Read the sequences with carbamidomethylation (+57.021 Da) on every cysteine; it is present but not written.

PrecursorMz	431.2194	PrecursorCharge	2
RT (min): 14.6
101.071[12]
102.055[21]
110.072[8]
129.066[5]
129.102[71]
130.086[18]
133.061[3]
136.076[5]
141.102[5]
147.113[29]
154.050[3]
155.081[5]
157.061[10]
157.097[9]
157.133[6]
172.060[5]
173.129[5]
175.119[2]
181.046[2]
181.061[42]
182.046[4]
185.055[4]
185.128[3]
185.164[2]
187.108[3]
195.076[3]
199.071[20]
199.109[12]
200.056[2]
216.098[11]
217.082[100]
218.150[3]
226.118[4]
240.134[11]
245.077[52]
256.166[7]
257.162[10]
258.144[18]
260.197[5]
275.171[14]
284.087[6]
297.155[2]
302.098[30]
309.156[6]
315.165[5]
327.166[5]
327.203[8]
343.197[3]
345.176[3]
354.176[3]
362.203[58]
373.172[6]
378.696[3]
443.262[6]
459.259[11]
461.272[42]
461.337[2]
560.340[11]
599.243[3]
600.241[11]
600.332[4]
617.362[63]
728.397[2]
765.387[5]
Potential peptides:
1) DEGVVSQK (very strong, 99%)
Modified residues: none
Chemical formula: C35H60N10O15
Calculated monoisotopic mass: 860.4240 Da
Mass error: +0.3 ppm
Intensity explained: 72%
Observed mass: 860.424 Da
Explained peaks: a2 217.082; y1-H2O 129.102; y6 617.362; y3 362.203; b2 245.077; y4 461.272; b3 302.098; y1 147.113; imm(E) 102.055; y2-NH3 258.144; y1-NH3 130.086; y2 275.171; imm(Q) 101.071; internal SQ 216.098; y5 560.340; y2-H2O 257.162; internal GV 157.097; internal GVV 256.166; b3-H2O 284.087; y4-H2O 443.262; internal VSQ 315.165; y6-NH3 600.332; internal VS 187.108; internal GVVS 343.197; y3-NH3 345.176; internal VSQ-H2O 297.155; y7-H2O 728.397

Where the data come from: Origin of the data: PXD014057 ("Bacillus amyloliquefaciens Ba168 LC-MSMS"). Species of origin: Bacillus amyloliquefaciens. Culture supernatant proteins precipitated with ammonium sulfate, FASP digestion with trypsin, C18 desalting; nanoLC-MS/MS on C18 (60 min gradient) with Q Exactive, positive mode, data-dependent top10 HCD. Recorded for this sample: strain: Ba168 (CGMCC 6462); material: culture supernatant proteins; medium: inorganic nitrogen medium (glucose, ammonium sulfate); time: 72 h; extract: ammonium sulfate precipitate, tryptic digest. Protein digestion was performed with trypsin. Note that the instrument was Q Exactive.